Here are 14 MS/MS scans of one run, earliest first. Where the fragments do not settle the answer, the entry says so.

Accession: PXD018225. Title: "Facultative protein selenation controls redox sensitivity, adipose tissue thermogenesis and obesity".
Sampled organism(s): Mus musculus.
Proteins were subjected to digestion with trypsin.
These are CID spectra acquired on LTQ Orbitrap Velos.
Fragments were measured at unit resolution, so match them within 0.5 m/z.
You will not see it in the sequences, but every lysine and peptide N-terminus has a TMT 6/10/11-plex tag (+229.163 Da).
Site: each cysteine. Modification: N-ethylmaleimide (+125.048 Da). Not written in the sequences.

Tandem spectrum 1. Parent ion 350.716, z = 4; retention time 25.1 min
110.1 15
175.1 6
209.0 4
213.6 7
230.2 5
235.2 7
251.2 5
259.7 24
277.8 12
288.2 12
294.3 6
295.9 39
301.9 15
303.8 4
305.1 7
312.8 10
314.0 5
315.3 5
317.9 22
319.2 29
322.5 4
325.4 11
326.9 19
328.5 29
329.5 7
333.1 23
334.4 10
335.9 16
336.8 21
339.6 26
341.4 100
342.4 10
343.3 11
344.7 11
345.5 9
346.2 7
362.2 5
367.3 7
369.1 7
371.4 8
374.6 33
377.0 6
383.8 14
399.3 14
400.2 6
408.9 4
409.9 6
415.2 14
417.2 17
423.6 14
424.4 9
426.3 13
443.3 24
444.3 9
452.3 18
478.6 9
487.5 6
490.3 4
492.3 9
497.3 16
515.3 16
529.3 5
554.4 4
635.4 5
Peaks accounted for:
175.1: y1 +R
288.2: y2 +L
417.2: y3 +E
554.4: y4 +H
277.8: y4 2+
383.8: y6 2+ +LV
452.3: y7 2+ +H
529.3: y9 2+ +T(-h2o)A
343.3: b1 +I
426.3: b2 +T(-h2o)
497.3: b3 +A
317.9: b4 2+ +H
374.6: b5 2+ +L
492.3: b7 2+ +VH
399.3: y3-H2O
315.3: a1
110.1: H immonium
Best hit: IT(-h2o)AHLVHELR, probability 80%
Neutral mass: 1398.835 Da

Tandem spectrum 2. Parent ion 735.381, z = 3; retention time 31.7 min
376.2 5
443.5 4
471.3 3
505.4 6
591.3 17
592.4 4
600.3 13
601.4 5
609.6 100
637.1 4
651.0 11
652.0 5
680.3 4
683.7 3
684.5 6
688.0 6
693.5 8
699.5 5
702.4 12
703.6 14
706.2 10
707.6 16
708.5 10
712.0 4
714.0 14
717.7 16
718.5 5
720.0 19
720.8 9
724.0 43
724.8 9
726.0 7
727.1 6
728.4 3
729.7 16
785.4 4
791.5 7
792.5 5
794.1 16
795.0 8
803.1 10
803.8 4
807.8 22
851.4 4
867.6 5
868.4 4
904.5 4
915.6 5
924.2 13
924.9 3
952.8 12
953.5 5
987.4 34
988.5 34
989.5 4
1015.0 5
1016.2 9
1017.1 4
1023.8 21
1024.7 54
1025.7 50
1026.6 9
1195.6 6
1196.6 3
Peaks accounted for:
376.2: y1 +K
591.3: y3 +SQ
791.5: y5 +AE
904.5: y6 +L
1195.6: y9 +AGY
803.1: y13 2+
867.6: y14 2+ +E
924.2: y15 2+ +L
952.8: y16 2+ +G
471.3: b3 +AGL
600.3: b4 +E
728.4: b5 +Q
785.4: b6 +G
505.4: b8 2+ +SD(na)
651.0: b11 2+ +AGY
707.6: b12 2+ +L
807.8: b14 2+ +AE
702.4: y4-H2O
794.1: y13-H2O 2+
592.4: y3 iso1
601.4: b4 iso1
1196.6: y9 iso1
Best hit: AGLEQGSDAGYLAESQK and a sodium ion in place of a proton (+21.982 Da), position not fixed by the fragments, probability 90%
Neutral mass: 2203.121 Da

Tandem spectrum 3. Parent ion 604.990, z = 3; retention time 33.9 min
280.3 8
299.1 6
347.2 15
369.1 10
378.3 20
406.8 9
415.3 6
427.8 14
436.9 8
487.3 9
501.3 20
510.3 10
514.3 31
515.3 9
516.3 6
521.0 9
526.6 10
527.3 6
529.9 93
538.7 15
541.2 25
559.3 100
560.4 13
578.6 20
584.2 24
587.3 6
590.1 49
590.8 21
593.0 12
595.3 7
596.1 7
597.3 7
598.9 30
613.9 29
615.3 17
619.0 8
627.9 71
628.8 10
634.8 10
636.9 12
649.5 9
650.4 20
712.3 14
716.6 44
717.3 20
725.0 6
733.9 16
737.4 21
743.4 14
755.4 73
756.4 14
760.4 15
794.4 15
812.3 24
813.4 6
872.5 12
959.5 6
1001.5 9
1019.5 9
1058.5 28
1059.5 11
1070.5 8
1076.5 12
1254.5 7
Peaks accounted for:
347.2: y3 +TAR
559.3: y5 +PD
280.3: y5 2+
755.4: y7 +PV
378.3: y7 2+
812.3: y8 +G
406.8: y8 2+
959.5: y9 +F
1070.5: y10 +E(-h2o)
650.4: y12 2+ +TQ
415.3: b2 +NA
514.3: b3 +V
615.3: b4 +T
743.4: b5 +Q
1001.5: b7 +E(-h2o)F
501.3: b7 2+
1058.5: b8 +G
529.9: b8 2+
578.6: b9 2+ +P
1254.5: b10 +V
627.9: b10 2+
733.9: b12 2+ +PD
541.2: y5-H2O
737.4: y7-H2O
794.4: y8-H2O
590.8: y11-H2O 2+
597.3: b4-H2O
521.0: b8-H2O 2+
619.0: b10-H2O 2+
725.0: b12-H2O 2+
587.3: a4
515.3: b3 iso1
560.4: y5 iso1
756.4: y7 iso1
813.4: y8 iso1
1059.5: b8 iso1
Best hit: NAVTQE(-h2o)FGPVPDTAR, probability 85%
Elemental formula: C77[13C]4H126N21[15N]O25 | Neutral mass: 1811.948 Da

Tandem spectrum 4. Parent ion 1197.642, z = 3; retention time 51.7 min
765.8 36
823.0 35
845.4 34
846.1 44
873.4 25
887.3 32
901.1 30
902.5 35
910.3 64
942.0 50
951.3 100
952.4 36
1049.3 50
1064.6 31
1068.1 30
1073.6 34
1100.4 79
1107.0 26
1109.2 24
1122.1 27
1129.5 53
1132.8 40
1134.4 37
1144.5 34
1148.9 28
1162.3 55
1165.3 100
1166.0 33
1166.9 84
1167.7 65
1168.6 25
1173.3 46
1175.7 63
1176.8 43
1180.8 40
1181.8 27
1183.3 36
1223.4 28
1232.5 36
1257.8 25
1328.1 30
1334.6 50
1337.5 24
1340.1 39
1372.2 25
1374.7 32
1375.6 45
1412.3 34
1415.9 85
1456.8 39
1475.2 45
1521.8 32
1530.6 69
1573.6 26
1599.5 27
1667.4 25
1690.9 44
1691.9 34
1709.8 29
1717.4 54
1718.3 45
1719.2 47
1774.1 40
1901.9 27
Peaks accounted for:
1175.7: y9
1374.7: y11 +QA
845.4: y14 2+ +PFA
1166.9: y20 2+
1475.2: y23 2+ +KEE
1257.8: b7
1530.6: b10 +GSE
887.3: b12 2+ +LE
951.3: b13 2+ +Q
1176.8: y9 iso1
Best hit: SEPVKEEGSELEQPFAQATSSVGPDRK at M+1, probability 40%; SEPVKEEGSELEQ(deam)PFAQATSSVGPDRK, probability 20%
Neutral mass: 3589.904 Da (M+1 peak)

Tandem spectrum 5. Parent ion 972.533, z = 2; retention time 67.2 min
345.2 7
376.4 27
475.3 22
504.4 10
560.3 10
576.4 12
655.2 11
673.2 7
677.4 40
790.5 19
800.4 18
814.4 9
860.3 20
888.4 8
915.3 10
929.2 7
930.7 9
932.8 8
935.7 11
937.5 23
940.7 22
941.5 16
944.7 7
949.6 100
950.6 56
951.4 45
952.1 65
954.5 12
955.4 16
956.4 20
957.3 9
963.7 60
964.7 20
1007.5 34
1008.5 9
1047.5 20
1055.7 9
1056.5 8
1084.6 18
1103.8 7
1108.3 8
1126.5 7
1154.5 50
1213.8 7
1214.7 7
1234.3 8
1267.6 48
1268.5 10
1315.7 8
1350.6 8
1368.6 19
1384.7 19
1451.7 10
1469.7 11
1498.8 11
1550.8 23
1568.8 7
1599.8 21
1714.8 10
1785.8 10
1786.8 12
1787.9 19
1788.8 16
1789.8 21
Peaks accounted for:
376.4: y1 +K
475.3: y2 +V
576.4: y3 +T
677.4: y4 +T
790.5: y5 +I
937.5: y6 +F
1084.6: y7 +F
1384.7: y10 +GS(fo)Q
1498.8: y11 +N
1599.8: y12 +T
800.4: y12 2+
345.2: b1 +D
560.3: b3 +TN
860.3: b6 +GS(fo)Q
1007.5: b7 +F
1154.5: b8 +F
1267.6: b9 +I
1368.6: b10 +T
1469.7: b11 +T
1568.8: b12 +V
1350.6: b10-H2O
1451.7: b11-H2O
1550.8: b12-H2O
1126.5: a8
963.7: p-H2O 2+
1008.5: b7 iso1
1268.5: b9 iso1
Best hit: DTNGS(fo)QFFITTVK, probability 85%
Elemental formula: C82[13C]8H140N18[15N]2O27 | Neutral mass: 1943.051 Da

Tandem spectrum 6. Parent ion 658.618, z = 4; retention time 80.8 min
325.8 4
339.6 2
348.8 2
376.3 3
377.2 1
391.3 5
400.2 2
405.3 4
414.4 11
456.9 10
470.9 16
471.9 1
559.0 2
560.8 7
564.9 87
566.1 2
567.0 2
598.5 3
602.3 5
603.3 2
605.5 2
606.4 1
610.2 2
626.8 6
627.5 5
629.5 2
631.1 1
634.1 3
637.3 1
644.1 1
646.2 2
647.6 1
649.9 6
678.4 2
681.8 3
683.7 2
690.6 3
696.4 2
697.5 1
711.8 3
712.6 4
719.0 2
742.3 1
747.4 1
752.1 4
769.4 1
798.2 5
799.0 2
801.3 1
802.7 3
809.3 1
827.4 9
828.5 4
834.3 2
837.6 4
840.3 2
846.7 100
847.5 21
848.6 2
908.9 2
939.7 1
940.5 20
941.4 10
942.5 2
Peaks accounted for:
376.3: y1 +K
798.2: y13 2+
846.7: y14 2+ +P
564.9: y14 3+
348.8: b4 2+
827.4: b5 +M
414.4: b5 2+
940.5: b6 +I
470.9: b6 2+
634.1: b10 2+
690.6: b11 2+ +I
828.5: b5 iso1
941.4: b6 iso1
Best hit: HTVT(fo)MIPGDGIGPELMLHVK, probability 50%; HT(fo)VTMIPGDGIGPELMLHVK, probability 40%
Neutral mass: 2630.443 Da

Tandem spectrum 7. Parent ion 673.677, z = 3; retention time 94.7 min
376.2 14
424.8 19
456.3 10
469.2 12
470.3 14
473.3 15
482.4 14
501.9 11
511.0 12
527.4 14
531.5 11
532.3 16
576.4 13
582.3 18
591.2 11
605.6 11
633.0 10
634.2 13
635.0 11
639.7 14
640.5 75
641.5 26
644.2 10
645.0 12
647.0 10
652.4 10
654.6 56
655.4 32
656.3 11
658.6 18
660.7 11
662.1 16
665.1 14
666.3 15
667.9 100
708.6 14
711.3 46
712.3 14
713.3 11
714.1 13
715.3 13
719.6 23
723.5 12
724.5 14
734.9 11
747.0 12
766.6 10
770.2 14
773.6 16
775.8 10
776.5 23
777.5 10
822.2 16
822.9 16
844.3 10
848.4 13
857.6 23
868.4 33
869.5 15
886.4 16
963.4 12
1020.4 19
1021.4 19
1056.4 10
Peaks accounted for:
469.2: y3 +YMR
582.3: y4 +L
711.3: y5 +E
848.4: y6 +H
963.4: y7 +N(deam)
482.4: y7 2+
1020.4: y8 +G
511.0: y8 2+
576.4: y9 2+ +M
747.0: y11 2+ +LC
456.3: b2 +IL
527.4: b3 +A
640.5: b4 +L
868.4: b5 +C
654.6: b9 2+
775.8: b11 2+ +EL
857.6: b12 2+ +Y
667.9: p-H2O 3+
641.5: b4 iso1
712.3: y5 iso1
869.5: b5 iso1
Best hit: ILALCMGN(deam)HELYMR, probability 99%
Elemental formula: C86[13C]4H144N21[15N]O24S3 | Neutral mass: 2018.009 Da

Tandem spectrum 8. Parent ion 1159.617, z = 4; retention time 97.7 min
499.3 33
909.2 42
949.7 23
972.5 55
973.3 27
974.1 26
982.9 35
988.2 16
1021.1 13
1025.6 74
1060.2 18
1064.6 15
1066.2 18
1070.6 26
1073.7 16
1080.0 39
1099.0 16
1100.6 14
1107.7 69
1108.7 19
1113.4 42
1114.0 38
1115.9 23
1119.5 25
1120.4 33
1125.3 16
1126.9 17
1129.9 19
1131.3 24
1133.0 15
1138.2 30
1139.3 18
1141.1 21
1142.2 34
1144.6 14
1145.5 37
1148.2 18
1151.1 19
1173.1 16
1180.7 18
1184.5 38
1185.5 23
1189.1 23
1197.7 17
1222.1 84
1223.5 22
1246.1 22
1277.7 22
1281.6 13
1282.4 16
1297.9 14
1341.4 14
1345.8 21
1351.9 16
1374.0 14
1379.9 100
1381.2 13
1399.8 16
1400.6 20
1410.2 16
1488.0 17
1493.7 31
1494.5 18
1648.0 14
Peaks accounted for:
499.3: y5
972.5: y10
1184.5: y12 +PD
1073.7: y18 2+
1138.2: y19 2+ +E
1189.1: y20 2+ +T
1410.2: y24 2+
1277.7: y31 3+
1119.5: b7
909.2: b11 2+
1180.7: b16 2+
949.7: b18 3+ +EK
982.9: b19 3+ +V
1025.6: b20 3+ +Q
1113.4: b22 3+ +YT
1151.1: b23 3+ +L
1222.1: b25 3+ +PD
973.3: y10 iso1
1185.5: y12 iso1
Best hit: ACYLSINPQKDEALETEKVQYTLPDGSTLDVGPAR at M+1, probability 70%; ACYLSINPQKDEALETEKVQ(deam)YTLPDGSTLDVGPAR, probability 10%
Neutral mass: 4634.439 Da (M+1 peak)

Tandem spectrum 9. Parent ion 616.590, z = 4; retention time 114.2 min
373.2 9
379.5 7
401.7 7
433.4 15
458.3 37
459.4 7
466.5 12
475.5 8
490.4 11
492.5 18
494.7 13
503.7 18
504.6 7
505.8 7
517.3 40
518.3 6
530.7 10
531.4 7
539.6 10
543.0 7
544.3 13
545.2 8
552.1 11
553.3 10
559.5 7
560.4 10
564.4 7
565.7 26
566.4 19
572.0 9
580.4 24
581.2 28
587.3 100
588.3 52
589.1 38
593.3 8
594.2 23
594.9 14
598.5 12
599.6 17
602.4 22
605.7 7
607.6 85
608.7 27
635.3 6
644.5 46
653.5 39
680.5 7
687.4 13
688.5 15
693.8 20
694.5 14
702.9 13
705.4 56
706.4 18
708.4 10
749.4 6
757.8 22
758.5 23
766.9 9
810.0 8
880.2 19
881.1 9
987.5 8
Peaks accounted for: no assignments
Best hit: unidentified
Neutral mass: 2462.331 Da

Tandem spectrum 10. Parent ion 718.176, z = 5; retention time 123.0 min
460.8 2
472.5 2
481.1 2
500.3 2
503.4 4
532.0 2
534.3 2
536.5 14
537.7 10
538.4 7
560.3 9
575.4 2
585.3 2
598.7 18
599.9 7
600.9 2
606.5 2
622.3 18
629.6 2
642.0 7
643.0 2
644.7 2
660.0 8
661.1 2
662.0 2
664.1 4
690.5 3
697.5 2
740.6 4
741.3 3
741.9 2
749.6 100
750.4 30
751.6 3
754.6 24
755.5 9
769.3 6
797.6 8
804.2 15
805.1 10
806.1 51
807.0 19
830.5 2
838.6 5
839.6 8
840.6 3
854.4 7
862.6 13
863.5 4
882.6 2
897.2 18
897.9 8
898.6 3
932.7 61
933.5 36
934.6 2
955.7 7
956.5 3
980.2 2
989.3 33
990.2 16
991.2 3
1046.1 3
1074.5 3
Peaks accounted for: no assignments
Best hit: LEFTVDAAM(ox)VAVSNGDLVETVYTHDMRK at M+1, probability 35%
Neutral mass: 3585.844 Da (M+1 peak)

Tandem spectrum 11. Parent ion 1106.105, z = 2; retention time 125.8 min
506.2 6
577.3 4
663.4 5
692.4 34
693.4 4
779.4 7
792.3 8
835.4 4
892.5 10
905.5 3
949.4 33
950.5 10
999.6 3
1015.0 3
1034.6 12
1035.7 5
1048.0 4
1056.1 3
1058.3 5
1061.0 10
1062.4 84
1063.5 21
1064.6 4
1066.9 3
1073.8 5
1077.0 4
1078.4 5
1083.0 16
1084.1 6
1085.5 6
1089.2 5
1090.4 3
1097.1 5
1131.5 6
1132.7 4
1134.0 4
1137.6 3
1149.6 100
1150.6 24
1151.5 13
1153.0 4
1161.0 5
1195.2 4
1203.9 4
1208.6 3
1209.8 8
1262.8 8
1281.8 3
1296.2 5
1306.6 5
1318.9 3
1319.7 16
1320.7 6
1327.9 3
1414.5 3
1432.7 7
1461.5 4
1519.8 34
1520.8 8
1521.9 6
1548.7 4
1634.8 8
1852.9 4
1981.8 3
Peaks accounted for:
663.4: y4
792.3: y5 +E
905.5: y6 +L
1149.6: y8 +PF
1262.8: y9 +I
1319.7: y10 +G
1432.7: y11 +L
1519.8: y12 +S
1634.8: y13 +D
1852.9: y15 +FA
506.2: b2 +EF
577.3: b3 +A
692.4: b4 +D
779.4: b5 +S
892.5: b6 +L
949.4: b7 +G
1062.4: b8 +I
1306.6: b10 +PF
1548.7: b12 +LE
1034.6: y7-H2O or a8
1097.1: p-H2O 2+
693.4: b4 iso1
950.5: b7 iso1
1063.5: b8 iso1
1150.6: y8 iso1
1320.7: y10 iso1
Best hit: EFADSLGIPFLETS(fo)AK, probability 55%; EFADSLGIPFLET(fo)SAK, probability 35%
Neutral mass: 2210.195 Da

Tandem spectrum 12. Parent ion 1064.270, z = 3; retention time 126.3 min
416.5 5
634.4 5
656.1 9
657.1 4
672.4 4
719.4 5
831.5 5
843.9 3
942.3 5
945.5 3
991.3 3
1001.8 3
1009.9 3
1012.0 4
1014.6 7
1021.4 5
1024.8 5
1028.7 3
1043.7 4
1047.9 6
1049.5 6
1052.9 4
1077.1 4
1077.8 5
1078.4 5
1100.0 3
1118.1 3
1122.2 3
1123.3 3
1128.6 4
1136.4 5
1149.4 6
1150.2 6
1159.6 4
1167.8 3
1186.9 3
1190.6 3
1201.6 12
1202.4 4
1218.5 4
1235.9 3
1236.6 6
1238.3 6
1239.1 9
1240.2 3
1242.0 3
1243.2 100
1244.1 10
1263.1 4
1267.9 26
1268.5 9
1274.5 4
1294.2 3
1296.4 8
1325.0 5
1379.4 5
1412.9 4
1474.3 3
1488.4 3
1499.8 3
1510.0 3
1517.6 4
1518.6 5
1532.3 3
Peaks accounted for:
831.5: y5
1294.2: y22 2+
1379.4: y24 2+ +GI
719.4: b5
945.5: b7 +IL
1159.6: b9 +VN(deam)
Best hit: FGGIDILVN(deam)NASAISLTNTLDTPTKR, probability 20%; FGGIDILVNNASAISLTNTLDTPTKR at M+1, probability 10%
Neutral mass: 3189.788 Da

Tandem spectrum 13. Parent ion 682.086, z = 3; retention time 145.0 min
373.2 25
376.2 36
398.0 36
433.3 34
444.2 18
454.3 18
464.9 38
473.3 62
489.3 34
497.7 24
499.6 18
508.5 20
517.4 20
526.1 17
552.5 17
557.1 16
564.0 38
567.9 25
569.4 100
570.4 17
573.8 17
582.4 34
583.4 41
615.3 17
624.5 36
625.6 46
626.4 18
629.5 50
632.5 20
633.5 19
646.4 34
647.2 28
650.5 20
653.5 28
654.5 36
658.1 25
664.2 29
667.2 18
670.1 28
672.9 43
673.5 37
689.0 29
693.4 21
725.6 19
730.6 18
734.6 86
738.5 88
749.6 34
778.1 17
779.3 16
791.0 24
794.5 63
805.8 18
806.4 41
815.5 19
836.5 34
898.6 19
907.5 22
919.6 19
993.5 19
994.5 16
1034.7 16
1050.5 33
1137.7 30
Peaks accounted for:
373.2: y3 +PTR
569.4: y5 +PV
898.6: y8 +TEV
1137.7: y11 +S(-h2o)GL
582.4: b4
794.5: b6 +VL
907.5: b7 +L
517.4: b9 2+ +S(-h2o)G
573.8: b10 2+ +L
624.5: b11 2+ +T
689.0: b12 2+ +E
738.5: b13 2+ +V
836.5: b15 2+ +PV
650.5: y6-H2O
508.5: b9-H2O 2+
778.1: b14-H2O 2+
454.3: y4-H2O or b7 2+
570.4: y5 iso1
Best hit: LAPAVLLS(-h2o)GLTEVPVPTR, probability 25%; LAPAVLLSGLTE(-h2o)VPVPTR, probability 5%
Neutral mass: 2043.236 Da

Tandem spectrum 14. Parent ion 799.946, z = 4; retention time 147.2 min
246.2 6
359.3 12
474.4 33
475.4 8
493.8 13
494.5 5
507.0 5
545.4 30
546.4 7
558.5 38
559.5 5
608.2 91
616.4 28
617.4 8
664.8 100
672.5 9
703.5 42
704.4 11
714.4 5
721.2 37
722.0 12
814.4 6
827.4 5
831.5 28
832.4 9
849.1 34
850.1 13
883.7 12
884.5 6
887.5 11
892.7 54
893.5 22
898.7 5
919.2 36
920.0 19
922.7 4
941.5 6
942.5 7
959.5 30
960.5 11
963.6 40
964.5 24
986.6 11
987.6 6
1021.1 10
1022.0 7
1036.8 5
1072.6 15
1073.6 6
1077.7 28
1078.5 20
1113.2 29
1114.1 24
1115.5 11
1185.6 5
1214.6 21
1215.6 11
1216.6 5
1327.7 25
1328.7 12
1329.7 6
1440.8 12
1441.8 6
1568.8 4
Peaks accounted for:
616.4: y5
672.5: b4
887.5: b6 +SQ
986.6: b7 +V
493.8: b7 2+
1115.5: b8 +E
558.5: b8 2+
1214.6: b9 +V
1327.7: b10 +I
1440.8: b11 +L
721.2: b11 2+
1568.8: b12 +Q
849.1: b13 2+ +Q
892.7: b14 2+ +S
963.6: b16 2+ +AA
1021.1: b17 2+ +D
1077.7: b18 2+ +I
1113.2: b19 2+ +A
883.7: b14-H2O 2+
919.2: b15-H2O 2+
617.4: y5 iso1
987.6: b7 iso1
1215.6: b9 iso1
1328.7: b10 iso1
1441.8: b11 iso1
Best hit: VETLSQVEVILQQSAADIARAELLLEE, probability 90%
Elemental formula: C137[13C]4H239N34[15N]O48 | Neutral mass: 3195.755 Da